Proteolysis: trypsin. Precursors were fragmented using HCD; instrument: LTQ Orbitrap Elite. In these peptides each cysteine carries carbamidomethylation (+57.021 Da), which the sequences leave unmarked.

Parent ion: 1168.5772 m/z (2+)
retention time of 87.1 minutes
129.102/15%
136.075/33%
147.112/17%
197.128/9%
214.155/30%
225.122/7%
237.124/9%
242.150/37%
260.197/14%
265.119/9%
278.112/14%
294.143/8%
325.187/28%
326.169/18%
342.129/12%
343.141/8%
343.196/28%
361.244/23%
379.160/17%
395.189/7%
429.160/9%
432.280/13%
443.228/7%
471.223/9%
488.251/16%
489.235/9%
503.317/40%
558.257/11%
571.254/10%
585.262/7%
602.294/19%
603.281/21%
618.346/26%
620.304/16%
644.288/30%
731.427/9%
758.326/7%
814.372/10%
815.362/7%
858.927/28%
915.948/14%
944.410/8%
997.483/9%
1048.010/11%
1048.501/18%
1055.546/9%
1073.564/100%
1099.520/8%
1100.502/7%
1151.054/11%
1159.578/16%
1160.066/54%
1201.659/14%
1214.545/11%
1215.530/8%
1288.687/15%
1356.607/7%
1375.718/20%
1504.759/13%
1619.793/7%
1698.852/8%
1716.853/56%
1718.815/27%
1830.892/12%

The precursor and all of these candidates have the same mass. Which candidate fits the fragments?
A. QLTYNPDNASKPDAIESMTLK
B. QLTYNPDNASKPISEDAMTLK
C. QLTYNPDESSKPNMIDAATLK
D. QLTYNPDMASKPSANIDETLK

Result: C, QLTYNPDESSKPNMIDAATLK.

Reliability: confident
Interpreted peaks:
y10	1073.56
y16	1716.85
parent-NH3(2+)	1160.07
y5	503.32
b2	242.15
Imm-Y	136.08
a2	214.16
internal PDESSK	644.29
y16(2+)	858.93
b3	343.20
b3-H2O	325.19
b15	1718.82
y6	618.35
y3	361.24
b5-NH3	603.28
y13	1375.72
b5-H2O	602.29
b3-NH3	326.17
y1	147.11
internal TYN	379.16
b5	620.30
parent-H2O(2+)	1159.58
b4-H2O	488.25
y12	1288.69
y1-H2O	129.10
y11	1201.66
y17(2+)	915.95
internal YN	278.11
y2	260.20
y4	432.28
y14	1504.76
y17	1830.89
internal PDE	342.13
y19(2+)	1048.01
b7-H2O	814.37
internal PNMID	571.25
y18(2+)	997.48
y7	731.43
internal TY	265.12
b4-NH3	489.24
internal PDES	429.16
y10-H2O	1055.55
internal TY-CO	237.12
b8-NH3	944.41
internal PNM	343.14
y16-H2O	1698.85
y15	1619.79
b2-NH3	225.12
b7-NH3	815.36